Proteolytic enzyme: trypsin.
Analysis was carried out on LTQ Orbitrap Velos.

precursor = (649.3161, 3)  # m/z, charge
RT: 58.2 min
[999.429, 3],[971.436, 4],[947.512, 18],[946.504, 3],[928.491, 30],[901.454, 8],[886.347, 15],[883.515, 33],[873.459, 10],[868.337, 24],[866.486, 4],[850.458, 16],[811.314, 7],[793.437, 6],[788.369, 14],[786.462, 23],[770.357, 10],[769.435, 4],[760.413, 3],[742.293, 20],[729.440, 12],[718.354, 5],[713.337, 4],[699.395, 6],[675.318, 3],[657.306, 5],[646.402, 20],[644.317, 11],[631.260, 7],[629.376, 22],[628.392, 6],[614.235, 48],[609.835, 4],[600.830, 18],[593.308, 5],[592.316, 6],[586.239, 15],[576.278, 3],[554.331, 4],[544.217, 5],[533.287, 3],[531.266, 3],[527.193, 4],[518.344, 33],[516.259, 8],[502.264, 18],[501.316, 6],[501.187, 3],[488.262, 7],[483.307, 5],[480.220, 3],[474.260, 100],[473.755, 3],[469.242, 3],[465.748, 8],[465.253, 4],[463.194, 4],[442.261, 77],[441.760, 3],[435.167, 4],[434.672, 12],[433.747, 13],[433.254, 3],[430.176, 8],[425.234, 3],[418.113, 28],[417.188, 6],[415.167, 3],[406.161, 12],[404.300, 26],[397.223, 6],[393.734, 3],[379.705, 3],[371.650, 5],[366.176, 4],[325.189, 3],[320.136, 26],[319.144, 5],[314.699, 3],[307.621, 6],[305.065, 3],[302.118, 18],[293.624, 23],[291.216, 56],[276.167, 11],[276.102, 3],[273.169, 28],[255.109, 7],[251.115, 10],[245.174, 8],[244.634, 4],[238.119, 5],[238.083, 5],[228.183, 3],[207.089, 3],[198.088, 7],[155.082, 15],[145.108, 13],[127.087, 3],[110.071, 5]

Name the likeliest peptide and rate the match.
(+42.01)-AHS(+79.97)PVQSGLPGM(+15.99)QNLK(+144.10) - 0.99

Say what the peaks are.
imm H 110.07; int PG-CO 127.09; tag ion 145.11; int PG 155.08; b2 251.12; int M(+15.99)Q 276.10; y1 291.22; int PGM(+15.99) 302.12; int HS(+79.97) 305.07; b5++ 307.62; b3-H3PO4 320.14; int PVQ 325.19; b7-H3PO4++ 366.18; b6++ 371.65; y5++ 397.22; y2 404.30; b7-H2O++ 406.16; b7++ 415.17; b4-H3PO4 417.19; b3 418.11; int PGM(+15.99)Q 430.18; b8-H2O++ 434.67; b8-NH3++ 435.17; y7-CH4SO++ 442.26; y7-NH3++ 465.75; int PVQSG 469.24; y7++ 474.26; int HS(+79.97)PV 501.19; y3-NH3 501.32; b5-H3PO4 516.26; y3 518.34; int PGM(+15.99)QN 544.22; a5 586.24; b5 614.24; y4-H2O 628.39; y4-NH3 629.38; b6-H3PO4 644.32; y4 646.40; int PGM(+15.99)QNL 657.31; y5-CH4SO 729.44; b6 742.29; y6-CH4SO 786.46; b8-H3PO4 788.37; y5 793.44; b7-H2O 811.31; y6 850.46; b8-H2O 868.34; y7-CH4SO 883.52; b8 886.35; b9-H3PO4 901.45; y7 947.51; a9 971.44; b9 999.43

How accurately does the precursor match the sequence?
Expected m/z 649.3156; deviation +0.7 ppm.

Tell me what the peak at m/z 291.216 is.
m/z 291.216 is y1: the last residue (K), charge 1+.

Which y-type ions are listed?
y1, y2, y3, y4, y5, y6 and y7.

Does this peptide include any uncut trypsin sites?
It has none.